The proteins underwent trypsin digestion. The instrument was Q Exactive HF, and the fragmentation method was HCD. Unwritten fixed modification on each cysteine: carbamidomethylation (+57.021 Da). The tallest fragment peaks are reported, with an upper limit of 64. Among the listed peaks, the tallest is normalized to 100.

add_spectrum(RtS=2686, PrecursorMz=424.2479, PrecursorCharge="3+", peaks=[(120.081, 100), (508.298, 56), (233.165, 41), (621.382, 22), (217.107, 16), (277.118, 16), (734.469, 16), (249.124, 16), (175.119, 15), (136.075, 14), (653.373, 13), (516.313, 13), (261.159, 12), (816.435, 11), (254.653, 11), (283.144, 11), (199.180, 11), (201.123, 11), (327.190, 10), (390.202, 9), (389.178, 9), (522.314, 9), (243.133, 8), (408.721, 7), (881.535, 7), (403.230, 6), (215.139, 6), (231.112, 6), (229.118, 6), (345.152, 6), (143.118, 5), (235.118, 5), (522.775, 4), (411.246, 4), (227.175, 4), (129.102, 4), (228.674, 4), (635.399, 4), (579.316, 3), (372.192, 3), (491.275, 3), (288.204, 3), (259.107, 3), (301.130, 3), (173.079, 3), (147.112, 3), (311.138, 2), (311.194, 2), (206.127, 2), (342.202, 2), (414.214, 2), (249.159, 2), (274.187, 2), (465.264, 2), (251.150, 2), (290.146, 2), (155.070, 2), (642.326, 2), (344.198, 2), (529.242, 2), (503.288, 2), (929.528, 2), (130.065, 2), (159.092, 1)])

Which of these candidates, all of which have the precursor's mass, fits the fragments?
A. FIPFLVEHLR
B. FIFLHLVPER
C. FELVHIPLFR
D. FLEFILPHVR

Candidate D: FLEFILPHVR. Matched b and y fragment ions: 5 for A, 2 for B, 4 for C and 12 for D.

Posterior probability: 0.99
Ions assigned:
  120.08 imm. F
  508.30 y4
  233.17 a2
  621.38 y5
  277.12 int. EF
  734.47 y6
  249.12 int. EF-CO
  175.12 y1
  261.16 b2
  254.65 y4++
  199.18 int. IL-CO
  390.20 b3
  243.13 int. LE
  881.54 y7
  215.14 int. LE-CO
  235.12 int. PH
  411.25 y3
  227.18 int. IL
  372.19 b3-H2O
  491.28 y4-NH3
  259.11 int. EF-H2O
  311.19 y5++
  206.13 y3++
  274.19 y2
  503.29 int. LEFI